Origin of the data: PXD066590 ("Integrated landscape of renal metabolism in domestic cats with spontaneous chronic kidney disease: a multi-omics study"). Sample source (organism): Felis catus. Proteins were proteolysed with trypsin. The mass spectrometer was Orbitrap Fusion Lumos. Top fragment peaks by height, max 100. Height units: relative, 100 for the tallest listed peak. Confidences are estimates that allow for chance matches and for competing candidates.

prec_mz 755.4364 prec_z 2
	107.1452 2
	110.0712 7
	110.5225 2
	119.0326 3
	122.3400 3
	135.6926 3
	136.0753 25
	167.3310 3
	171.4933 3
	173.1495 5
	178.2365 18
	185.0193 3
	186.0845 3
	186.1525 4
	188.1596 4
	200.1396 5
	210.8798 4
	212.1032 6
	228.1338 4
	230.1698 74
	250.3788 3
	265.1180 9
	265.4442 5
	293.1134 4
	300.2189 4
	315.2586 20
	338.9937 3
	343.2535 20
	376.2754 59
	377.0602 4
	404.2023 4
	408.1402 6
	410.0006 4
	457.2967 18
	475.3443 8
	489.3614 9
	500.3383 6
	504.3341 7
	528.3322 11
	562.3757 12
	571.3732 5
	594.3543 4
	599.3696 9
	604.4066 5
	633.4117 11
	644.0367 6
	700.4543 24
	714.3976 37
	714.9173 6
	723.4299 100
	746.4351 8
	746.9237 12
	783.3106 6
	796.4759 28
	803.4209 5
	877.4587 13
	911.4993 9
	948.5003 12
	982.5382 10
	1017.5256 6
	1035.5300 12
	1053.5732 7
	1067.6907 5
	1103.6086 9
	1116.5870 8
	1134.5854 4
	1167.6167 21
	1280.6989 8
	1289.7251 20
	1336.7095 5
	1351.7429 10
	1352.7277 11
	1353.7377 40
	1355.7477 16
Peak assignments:
* 376.2754 = y1
* 475.3443 = y2
* 562.3757 = y3
* 633.4117 = y4
* 796.4759 = y5
* 911.4993 = y6
* 982.5382 = y7
* 1053.5732 = y8
* 1167.6167 = y9
* 343.2535 = b1
* 457.2967 = b2
* 528.3322 = b3
* 599.3696 = b4
* 714.3976 = b5
* 877.4587 = b6
* 948.5003 = b7
* 1035.5300 = b8
* 1134.5854 = b9
* 1017.5256 = b8-H2O
* 1116.5870 = b9-H2O
* 315.2586 = a1
* 500.3383 = a3
* 571.3732 = a4
* 746.4351 = precursor-H2O++
* 746.9237 = precursor-NH3++
* 136.0753 = immonium Y
* 230.1698 = tag ion
Top candidate: [TMT6plex]-INAADYASVK[TMT6plex] - confident, 99%
Modifications: a TMT 6/10/11-plex tag on the N-terminus and a TMT 6/10/11-plex tag on K10 | Elemental formula: C62[13C]8H114N14[15N]2O20 | Precursor error: -1.5 ppm | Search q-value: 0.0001 | Measured neutral mass: 1508.858 Da | Order not fixed by the main ion series: none